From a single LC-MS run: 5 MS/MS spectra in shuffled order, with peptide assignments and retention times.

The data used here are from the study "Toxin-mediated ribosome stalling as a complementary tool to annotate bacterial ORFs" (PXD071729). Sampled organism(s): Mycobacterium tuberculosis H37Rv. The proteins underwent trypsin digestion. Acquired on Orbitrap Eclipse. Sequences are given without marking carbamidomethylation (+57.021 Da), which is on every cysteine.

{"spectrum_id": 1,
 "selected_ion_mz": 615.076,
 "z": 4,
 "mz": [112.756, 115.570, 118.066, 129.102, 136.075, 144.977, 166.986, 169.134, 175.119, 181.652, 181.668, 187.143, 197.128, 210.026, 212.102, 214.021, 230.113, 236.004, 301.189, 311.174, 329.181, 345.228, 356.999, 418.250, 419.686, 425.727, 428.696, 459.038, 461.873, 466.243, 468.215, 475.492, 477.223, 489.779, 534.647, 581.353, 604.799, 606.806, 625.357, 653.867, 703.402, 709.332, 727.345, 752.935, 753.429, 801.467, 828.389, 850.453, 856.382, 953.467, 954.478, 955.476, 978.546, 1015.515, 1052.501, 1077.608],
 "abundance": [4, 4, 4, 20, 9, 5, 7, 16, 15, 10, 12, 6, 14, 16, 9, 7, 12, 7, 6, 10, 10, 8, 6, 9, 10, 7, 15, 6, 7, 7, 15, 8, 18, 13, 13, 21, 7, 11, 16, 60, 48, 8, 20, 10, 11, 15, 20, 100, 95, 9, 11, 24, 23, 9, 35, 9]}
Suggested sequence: RPPDSSSEPVVGATVKPGDHVAVR [very strong]
Explained peaks: {"175.119": "y1", "345.228": "y3", "581.353": "y5", "850.453": "y8", "425.727": "y8(2+)", "978.546": "y9", "489.779": "y9(2+)", "1077.608": "y10", "625.357": "y12(2+)", "653.867": "y13(2+)", "703.402": "y14(2+)", "752.935": "y15(2+)", "801.467": "y16(2+)", "534.647": "y16(3+)", "466.243": "b4", "727.345": "b7", "856.382": "b8", "428.696": "b8(2+)", "477.223": "b9(2+)", "1052.501": "b10", "604.799": "b12(2+)", "709.332": "b7-18", "419.686": "b8-18(2+)", "468.215": "b9-18(2+)", "828.389": "a8", "169.134": "int PV-28", "197.128": "int PV", "212.102": "int GAT-18", "230.113": "int GAT", "329.181": "int VGAT"}
Recorded at 51.7 min

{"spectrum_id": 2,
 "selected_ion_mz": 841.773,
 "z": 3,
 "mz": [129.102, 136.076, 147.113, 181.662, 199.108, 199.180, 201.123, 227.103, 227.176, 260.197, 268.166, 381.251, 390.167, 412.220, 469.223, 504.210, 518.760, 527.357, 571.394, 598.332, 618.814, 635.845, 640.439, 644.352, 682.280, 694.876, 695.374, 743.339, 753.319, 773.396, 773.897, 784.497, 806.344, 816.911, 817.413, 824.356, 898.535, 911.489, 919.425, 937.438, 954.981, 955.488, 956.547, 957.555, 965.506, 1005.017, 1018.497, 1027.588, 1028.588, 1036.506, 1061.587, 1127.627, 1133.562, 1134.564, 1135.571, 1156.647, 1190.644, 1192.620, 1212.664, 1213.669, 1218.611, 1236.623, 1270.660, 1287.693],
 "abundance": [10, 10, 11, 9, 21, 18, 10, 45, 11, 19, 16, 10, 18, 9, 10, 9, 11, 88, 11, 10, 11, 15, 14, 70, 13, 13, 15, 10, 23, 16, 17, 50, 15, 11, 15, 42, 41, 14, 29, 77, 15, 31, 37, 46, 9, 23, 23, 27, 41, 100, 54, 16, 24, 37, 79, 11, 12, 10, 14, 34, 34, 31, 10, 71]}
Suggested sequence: EAASDAHAALVVTPEYNGSIPAVIK [very strong]
Explained peaks: {"147.113": "y1", "260.197": "y2", "527.357": "y5", "640.439": "y6", "784.497": "y8", "898.535": "y9", "1190.644": "y11", "1287.693": "y12", "644.352": "y12(2+)", "694.876": "y13(2+)", "682.280": "b7", "753.319": "b8", "824.356": "b9", "937.438": "b10", "469.223": "b10(2+)", "1036.506": "b11", "518.760": "b11(2+)", "1135.571": "b12", "1236.623": "b13", "618.814": "b13(2+)", "129.102": "y1-18", "1270.660": "y12-17", "635.845": "y12-17(2+)", "806.344": "b9-18", "919.425": "b10-18", "1018.497": "b11-18", "1218.611": "b13-18", "199.108": "int TP", "201.123": "int VT", "227.103": "int PE", "268.166": "int PAV", "381.251": "int IPAV", "390.167": "int PEY", "504.210": "int PEYN", "136.076": "imm(Y)", "695.374": "y13(2+) M+1"}
Probably co-isolated: LLDQGQAGDNVGLLLR (2+), giving b2 227.176, y5 571.394, y9 956.547, y10 1027.588, y12 1212.664
Recorded at 91.8 min

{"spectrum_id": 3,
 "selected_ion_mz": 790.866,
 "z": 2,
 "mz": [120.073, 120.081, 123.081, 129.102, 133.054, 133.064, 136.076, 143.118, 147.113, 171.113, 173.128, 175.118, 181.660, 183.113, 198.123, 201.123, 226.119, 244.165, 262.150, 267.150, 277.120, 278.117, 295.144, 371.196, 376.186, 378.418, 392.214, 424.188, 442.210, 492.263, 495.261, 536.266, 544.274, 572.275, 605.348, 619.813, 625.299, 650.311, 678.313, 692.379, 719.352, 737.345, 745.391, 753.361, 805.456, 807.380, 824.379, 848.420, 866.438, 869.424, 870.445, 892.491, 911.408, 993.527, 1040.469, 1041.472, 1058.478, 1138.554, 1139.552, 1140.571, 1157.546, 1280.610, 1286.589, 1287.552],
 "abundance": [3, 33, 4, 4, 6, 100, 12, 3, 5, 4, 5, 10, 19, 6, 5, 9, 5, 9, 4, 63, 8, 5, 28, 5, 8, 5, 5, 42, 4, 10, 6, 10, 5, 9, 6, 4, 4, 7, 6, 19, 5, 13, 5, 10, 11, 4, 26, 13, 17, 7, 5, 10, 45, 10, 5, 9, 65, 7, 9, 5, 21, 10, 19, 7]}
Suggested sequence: FFEVFSSSNGSGTSK [very strong]
Explained peaks: {"147.113": "y1", "392.214": "y4", "536.266": "y6", "650.311": "y7", "737.345": "y8", "824.379": "y9", "911.408": "y10", "1058.478": "y11", "1157.546": "y12", "1286.589": "y13", "295.144": "b2", "424.188": "b3", "129.102": "y1-18", "1040.469": "y11-18", "267.150": "a2", "277.120": "int FE", "376.186": "int FEV", "120.081": "imm(F)"}
Recorded at 81.5 min

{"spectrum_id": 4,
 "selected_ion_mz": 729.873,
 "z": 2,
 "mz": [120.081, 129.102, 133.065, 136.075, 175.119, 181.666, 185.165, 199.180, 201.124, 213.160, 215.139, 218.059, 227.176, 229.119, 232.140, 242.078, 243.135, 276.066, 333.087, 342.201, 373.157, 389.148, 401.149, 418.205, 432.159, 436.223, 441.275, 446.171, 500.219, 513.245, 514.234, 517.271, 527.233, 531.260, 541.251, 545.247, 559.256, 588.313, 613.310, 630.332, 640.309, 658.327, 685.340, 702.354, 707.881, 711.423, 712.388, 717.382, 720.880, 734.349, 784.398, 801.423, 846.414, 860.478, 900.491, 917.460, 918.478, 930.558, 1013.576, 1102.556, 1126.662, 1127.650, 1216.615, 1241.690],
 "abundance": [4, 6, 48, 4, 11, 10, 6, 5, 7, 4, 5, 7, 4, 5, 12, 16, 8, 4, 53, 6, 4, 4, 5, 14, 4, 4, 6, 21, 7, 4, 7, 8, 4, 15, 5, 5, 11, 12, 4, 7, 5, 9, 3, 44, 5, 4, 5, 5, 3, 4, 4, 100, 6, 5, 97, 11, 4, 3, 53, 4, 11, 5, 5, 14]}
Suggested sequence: GCDLLVVNAVGEGR [very strong]
Explained peaks: {"175.119": "y1", "232.140": "y2", "418.205": "y4", "517.271": "y5", "588.313": "y6", "702.354": "y7", "801.423": "y8", "900.491": "y9", "1013.576": "y10", "1126.662": "y11", "1241.690": "y12", "218.059": "b2", "333.087": "b3", "446.171": "b4", "559.256": "b5", "658.327": "b6", "784.398": "y8-17", "640.309": "b6-18", "531.260": "a5", "630.332": "a6", "185.165": "int LV-28", "199.180": "int LL-28", "201.124": "int DL-28", "213.160": "int LV", "227.176": "int LL", "229.119": "int DL", "276.066": "int CD", "342.201": "int DLL", "389.148": "int CDL", "441.275": "int DLLV"}
Recorded at 81.6 min

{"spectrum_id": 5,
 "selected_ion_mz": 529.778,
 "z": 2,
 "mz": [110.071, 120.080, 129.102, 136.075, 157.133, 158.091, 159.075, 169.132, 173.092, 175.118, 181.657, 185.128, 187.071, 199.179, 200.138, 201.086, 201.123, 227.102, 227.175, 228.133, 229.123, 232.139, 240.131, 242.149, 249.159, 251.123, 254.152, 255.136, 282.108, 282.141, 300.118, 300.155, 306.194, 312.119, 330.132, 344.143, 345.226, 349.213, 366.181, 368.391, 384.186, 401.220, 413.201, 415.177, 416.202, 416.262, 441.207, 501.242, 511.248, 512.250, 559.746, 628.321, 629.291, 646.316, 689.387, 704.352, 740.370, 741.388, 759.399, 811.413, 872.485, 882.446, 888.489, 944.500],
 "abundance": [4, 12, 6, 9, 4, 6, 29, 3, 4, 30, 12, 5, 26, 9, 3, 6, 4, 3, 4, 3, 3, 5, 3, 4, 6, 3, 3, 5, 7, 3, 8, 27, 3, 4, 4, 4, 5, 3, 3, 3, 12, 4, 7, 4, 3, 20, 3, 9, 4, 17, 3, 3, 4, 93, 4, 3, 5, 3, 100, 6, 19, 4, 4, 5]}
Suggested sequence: DALLDDALGR [very strong]
Explained peaks: {"175.118": "y1", "232.139": "y2", "345.226": "y3", "416.262": "y4", "646.316": "y6", "759.399": "y7", "872.485": "y8", "187.071": "b2", "300.155": "b3", "158.091": "y1-17", "629.291": "y6-17", "741.388": "y7-18", "282.141": "b3-18", "159.075": "a2", "157.133": "int AL-28", "185.128": "int AL", "199.179": "int LL-28", "227.175": "int LL", "242.149": "int ALG", "344.143": "int LDD"}
Recorded at 78.9 min